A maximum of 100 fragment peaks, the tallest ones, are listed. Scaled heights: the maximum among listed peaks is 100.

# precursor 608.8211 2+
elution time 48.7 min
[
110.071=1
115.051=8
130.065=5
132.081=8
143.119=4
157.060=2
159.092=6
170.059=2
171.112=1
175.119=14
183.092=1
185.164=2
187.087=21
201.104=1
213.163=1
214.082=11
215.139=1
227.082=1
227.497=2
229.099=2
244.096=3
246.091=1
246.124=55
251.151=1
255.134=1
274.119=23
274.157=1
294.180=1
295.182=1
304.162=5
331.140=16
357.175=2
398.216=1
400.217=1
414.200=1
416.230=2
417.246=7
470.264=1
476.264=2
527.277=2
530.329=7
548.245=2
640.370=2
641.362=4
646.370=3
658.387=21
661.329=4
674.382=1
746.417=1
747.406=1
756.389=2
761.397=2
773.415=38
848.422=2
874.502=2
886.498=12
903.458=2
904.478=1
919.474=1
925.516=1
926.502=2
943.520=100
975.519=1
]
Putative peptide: SWGIDQIIER 99%
PTMs: none
Calculated mass: 1215.6248 Da
Precursor mass error: +2.3 ppm
Matched intensity: 74%
Bond coverage: 8 of 9
Protein: Thiopurine S-methyltransferase (TPMT, Q17QQ2)
Position in protein: 229-238
Stretches of unproven order: S1-W2
Matched peaks: 175.119: y1, 304.162: y2, 417.246: y3, 530.329: y4, 658.387: y5, 773.415: y6, 886.498: y7, 943.520: y8, 274.119: b2, 331.140: b3, 400.217: y3-NH3, 641.362: y5-NH3, 756.389: y6-NH3, 925.516: y8-H2O, 926.502: y8-NH3, 246.124: a2, 143.119: internal GI-CO, 171.112: internal GI, 357.175: internal IDQ, 414.200: internal GIDQ, 470.264: internal IDQI, 159.092: imm W
Further peaks fit a co-eluting peptide: RFDEILEASDGIMVAR, charge 3, m/z 607.98; its peaks: 476.264: y4, 548.245: b4, 646.370: y6, 661.329: b5, 761.397: y7, 903.458: b7

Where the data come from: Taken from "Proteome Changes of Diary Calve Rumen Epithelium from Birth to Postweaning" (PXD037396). Species sampled: Bos taurus. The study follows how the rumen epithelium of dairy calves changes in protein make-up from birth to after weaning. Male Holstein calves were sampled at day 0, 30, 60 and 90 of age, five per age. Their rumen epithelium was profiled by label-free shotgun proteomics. Sample details: strain: Holstein; material: rumen epithelium. Peptides were generated by digestion with trypsin. Instrument = Q Exactive HF; fragmentation = HCD.